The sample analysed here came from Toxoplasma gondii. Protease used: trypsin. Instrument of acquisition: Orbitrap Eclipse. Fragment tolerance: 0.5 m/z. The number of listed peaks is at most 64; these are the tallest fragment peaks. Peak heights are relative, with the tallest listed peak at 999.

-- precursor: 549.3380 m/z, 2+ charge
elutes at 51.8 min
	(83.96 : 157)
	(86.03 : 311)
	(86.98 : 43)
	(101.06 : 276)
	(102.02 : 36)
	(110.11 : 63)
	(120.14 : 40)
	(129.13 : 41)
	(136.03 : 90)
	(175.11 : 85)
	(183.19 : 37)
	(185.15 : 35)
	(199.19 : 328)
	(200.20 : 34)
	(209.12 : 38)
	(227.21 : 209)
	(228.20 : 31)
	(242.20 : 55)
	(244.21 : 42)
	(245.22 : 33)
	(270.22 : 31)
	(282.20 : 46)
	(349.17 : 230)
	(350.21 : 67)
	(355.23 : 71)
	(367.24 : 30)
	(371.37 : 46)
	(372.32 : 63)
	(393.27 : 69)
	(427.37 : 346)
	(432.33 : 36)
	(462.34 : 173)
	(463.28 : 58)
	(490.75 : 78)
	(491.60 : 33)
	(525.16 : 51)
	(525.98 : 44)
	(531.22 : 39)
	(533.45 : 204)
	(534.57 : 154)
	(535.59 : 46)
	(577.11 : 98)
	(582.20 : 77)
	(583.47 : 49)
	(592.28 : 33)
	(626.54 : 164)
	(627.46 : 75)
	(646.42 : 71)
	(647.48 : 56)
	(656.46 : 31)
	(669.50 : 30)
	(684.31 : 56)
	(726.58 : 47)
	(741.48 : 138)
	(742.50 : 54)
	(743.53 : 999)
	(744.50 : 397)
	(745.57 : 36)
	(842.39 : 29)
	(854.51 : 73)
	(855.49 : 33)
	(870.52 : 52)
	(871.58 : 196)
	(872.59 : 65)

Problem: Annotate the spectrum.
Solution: 175.11 (y1 +R), 349.17 (y3 +SS), 462.34 (y4 +I), 533.45 (y5 +A), 646.42 (y6 +I), 743.53 (y7 +P), 871.58 (y8 +Q), 227.21 (b2 +LL), 355.23 (b3 +Q), 244.21 (y2-H2O), 854.51 (y8-NH3), 427.37 (y8-H2O²⁺), 209.12 (b2-H2O), 199.19 (a2), 350.21 (y3 isotope), 463.28 (y4 isotope), 744.50 (y7 isotope), 855.49 (y8-NH3 isotope), 872.59 (y8 isotope)

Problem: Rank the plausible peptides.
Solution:
#1 LLQPIAISSR, 0.99

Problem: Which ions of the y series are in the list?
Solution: y1, y3, y4, y5, y6, y7 and y8.

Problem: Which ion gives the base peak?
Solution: The annotation at m/z 743.53 is y7, which stands for the last 7 residues (PIAISSR), charge 1+.